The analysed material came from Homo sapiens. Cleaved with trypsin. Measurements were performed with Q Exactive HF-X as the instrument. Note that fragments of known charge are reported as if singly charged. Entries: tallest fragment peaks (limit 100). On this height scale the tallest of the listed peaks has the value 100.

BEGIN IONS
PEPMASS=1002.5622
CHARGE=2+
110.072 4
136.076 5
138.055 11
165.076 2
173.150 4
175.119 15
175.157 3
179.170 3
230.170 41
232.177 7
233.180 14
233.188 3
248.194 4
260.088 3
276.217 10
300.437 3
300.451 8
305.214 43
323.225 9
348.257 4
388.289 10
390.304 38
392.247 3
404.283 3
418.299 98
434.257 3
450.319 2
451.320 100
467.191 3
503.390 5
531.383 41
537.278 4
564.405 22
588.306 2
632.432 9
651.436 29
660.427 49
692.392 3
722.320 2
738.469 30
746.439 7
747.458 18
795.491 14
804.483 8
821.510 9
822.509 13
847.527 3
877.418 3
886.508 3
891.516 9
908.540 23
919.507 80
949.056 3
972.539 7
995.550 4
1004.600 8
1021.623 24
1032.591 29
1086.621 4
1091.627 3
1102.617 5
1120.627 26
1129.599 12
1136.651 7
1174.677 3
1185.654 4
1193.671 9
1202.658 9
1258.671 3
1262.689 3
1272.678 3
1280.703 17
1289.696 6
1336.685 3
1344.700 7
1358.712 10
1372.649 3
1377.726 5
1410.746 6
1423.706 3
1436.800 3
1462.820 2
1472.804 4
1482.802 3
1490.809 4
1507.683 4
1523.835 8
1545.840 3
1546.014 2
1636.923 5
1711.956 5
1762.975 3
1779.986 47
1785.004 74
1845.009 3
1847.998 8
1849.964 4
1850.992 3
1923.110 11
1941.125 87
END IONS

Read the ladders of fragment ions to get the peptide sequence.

At charge 2+, a precursor m/z of 1002.5622 gives a neutral mass of 2003.110 Da.

y series (read from the C-terminus; start 19.018, water plus a proton):
y1 451.320: +432.302 = K(+304.21)
y2 564.405: +113.085 = L/I
y3 651.436: +87.031 = S
y4 738.469: +87.033 = S
y6 972.539: +234.070 = a gap consistent with M(+15.99) + S
y 1344.700: +372.161 = perhaps W + W
MH+ exceeds the last y ion by 659.42, corresponding to a gap, not read here

b series, read from the N-terminus, beginning at a proton (1.007):
b1 418.299: +417.292 = L/I with the terminal +304.21
b2 531.383: +113.084 = L/I
b3 660.427: +129.044 = E
b4 747.458: +87.031 = S
b5 804.483: +57.025 = G
b6 919.507: +115.024 = D
b7 1032.591: +113.084 = L/I

That gives (+304.21)-LLESGDL<gap 234.070>SSLK(+304.21); these steps do not settle the rest. Read L as L or I.

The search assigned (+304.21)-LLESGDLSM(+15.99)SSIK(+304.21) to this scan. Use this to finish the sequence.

- SM(+15.99): calculated 234.067, observed 234.070
Total: 2003.111 Da calculated, 2003.110 Da from the precursor.

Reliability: 99%
Fragment annotation:
451.320  y1
564.405  y2
651.436  y3
738.469  y4
972.539  y6
1344.700  y10
418.299  b1
531.383  b2
660.427  b3
747.458  b4
804.483  b5
919.507  b6
1032.591  b7
821.510  y5-CH4SO
908.540  y6-CH4SO
1021.623  y7-CH4SO
1136.651  y8-CH4SO
1193.671  y9-CH4SO
1280.703  y10-CH4SO
1202.658  b9-CH4SO
1289.696  b10-CH4SO
390.304  a1
503.390  a2
632.432  a3
891.516  a6
1004.600  a7
260.088  internal-SGD
305.214  whole tag